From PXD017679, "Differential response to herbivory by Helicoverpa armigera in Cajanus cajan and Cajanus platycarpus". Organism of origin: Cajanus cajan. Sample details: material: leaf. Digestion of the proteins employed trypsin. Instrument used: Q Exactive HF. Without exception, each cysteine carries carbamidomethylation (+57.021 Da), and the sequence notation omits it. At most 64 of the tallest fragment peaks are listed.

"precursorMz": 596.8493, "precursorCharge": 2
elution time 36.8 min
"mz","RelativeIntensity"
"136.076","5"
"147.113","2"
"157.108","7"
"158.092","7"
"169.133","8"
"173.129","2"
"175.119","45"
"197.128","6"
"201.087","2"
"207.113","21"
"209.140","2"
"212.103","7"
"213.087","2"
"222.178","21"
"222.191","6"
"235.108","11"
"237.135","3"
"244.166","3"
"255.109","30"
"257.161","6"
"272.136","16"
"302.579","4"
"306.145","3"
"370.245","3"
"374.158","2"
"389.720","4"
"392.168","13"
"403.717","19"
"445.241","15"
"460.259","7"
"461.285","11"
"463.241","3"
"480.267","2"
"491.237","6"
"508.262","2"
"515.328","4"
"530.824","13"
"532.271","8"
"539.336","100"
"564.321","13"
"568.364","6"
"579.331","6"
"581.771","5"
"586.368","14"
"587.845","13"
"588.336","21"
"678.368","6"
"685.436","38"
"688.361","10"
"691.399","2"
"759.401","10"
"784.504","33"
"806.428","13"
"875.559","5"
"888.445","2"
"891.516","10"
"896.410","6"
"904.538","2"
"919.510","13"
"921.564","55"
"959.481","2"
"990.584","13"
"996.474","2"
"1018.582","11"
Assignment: DRHVVAQLVR
Est. probability: 99%
Modifications: none; Molecular formula: C51H89N19O14; Explained intensity: 72%; Protein's organism: Cajanus cajan; Order taken from the database: none
Assignments:
175.119  y1 +R
515.328  y4 +QLV
586.368  y5 +A
685.436  y6 +V
784.504  y7 +V
921.564  y8 +H
461.285  y8++
539.336  y9++ +R
272.136  b2 +DR
508.262  b4 +HV
678.368  b6 +VA
806.428  b7 +Q
403.717  b7++
919.510  b8 +L
460.259  b8++
1018.582  b9 +V
157.108  y1-H2O
158.092  y1-NH3
257.161  y2-NH3
370.245  y3-NH3
904.538  y8-NH3
530.824  y9-NH3++
255.109  b2-NH3
392.168  b3-NH3
491.237  b4-NH3
480.267  a4
891.516  a8
990.584  a9
587.845  parent-H2O++
588.336  parent-NH3++
209.140  internal HV-CO
237.135  internal HV